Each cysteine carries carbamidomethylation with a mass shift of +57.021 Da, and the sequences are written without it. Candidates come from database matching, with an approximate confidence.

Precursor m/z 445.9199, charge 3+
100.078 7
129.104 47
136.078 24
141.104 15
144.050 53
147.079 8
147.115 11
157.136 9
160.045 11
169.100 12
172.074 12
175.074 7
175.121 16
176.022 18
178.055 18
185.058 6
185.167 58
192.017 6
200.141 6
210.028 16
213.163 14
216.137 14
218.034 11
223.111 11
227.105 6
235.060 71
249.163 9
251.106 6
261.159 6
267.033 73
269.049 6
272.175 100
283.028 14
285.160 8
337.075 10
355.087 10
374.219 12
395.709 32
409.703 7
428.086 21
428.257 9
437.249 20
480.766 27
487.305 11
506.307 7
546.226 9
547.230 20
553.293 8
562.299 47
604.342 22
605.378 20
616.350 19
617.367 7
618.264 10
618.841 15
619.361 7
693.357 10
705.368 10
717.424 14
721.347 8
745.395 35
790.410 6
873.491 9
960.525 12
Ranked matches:
1. VLYSKEELAQR	secure, 99%
PTMs: none
Elemental formula: C59H98N16O19
Monoisotopic mass: 1334.7194 Da
Mass error: +13.8 ppm
Bonds covered: 9 of 10
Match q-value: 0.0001
Stretches of unproven order: A9-Q10
Explained peaks: 136.078 imm(Y) | 175.121 y1 | 185.167 a2 | 213.163 b2 | 374.219 y3 | 437.249 y7²⁺ | 480.766 y8²⁺ | 487.305 y4 | 553.293 y9-H2O²⁺ | 562.299 y9²⁺ | 616.350 y5 | 618.841 y10²⁺ | 745.395 y6 | 873.491 y7 | 960.525 y8

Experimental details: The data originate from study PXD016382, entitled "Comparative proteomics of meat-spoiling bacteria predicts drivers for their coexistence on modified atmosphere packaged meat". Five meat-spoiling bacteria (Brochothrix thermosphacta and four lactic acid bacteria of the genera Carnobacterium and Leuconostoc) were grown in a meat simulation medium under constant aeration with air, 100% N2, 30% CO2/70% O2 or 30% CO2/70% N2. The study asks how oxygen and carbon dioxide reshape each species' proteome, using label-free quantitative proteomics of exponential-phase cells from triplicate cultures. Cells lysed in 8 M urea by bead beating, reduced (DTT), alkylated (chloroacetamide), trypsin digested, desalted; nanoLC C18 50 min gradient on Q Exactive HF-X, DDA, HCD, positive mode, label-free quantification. Recorded for this sample: material: bacterial cells; medium: meat simulation medium; time: exponential growth phase. Proteolysis: trypsin. MS instrument: Q Exactive HF-X | fragmentation: HCD.